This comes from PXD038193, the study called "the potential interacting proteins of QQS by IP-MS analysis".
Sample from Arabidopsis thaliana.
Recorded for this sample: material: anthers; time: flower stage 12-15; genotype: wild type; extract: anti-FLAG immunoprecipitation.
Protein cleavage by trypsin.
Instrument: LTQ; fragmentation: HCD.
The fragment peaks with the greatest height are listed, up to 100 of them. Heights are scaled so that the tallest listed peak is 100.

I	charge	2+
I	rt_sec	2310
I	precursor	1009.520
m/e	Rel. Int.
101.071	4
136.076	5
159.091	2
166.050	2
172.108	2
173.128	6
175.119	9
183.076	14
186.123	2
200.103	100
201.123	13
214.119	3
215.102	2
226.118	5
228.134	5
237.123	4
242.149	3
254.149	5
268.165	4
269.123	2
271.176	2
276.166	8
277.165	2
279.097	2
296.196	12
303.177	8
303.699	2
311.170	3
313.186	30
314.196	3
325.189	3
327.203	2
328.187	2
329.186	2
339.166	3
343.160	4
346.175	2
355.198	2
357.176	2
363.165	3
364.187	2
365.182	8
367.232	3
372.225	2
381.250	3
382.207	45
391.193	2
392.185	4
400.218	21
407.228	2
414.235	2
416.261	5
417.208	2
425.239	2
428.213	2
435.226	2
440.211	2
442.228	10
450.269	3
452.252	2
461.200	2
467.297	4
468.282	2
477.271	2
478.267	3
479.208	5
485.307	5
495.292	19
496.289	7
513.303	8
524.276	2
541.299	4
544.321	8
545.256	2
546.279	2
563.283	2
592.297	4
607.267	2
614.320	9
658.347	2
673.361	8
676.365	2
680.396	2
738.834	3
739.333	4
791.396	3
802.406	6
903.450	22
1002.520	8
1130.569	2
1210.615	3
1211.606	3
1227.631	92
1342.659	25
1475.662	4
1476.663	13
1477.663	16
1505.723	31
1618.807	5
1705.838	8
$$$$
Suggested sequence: AQISIYDPQVTEEQIQR
ID confidence: probable, 90%
Monoisotopic mass: 2017.0116 Da
Share of listed intensity explained: 72%
Bonds covered: 15 of 16
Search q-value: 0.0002
Species: Arabidopsis thaliana
Marked peaks:
y_1 175.119
y_2 303.177
y_3 416.261
y_4 544.321
y_5 673.361
y_6 802.406
y_7 903.450
y_8 1002.520
y_9 1130.569
y_10 1227.631
y_10(2+) 614.320
y_11 1342.659
y_12 1505.723
y_13 1618.807
y_14 1705.838
b_2 200.103
b_3 313.186
b_4 400.218
b_5 513.303
b_6 676.365
b_7 791.396
y_10-17 1210.615
b_2-17 183.076
b_4-18 382.207
b_5-18 495.292
a_2 172.108
a_4 372.225
a_5 485.307
IS-28 internal 173.128
IS internal 201.123
PQ internal 226.118
QV internal 228.134
QI internal 242.149
YD internal 279.097
PQV internal 325.189
SIY-18 internal 346.175
SIY internal 364.187
DPQV internal 440.211
ISIY internal 477.271
imm(Q) 101.071
imm(Y) 136.076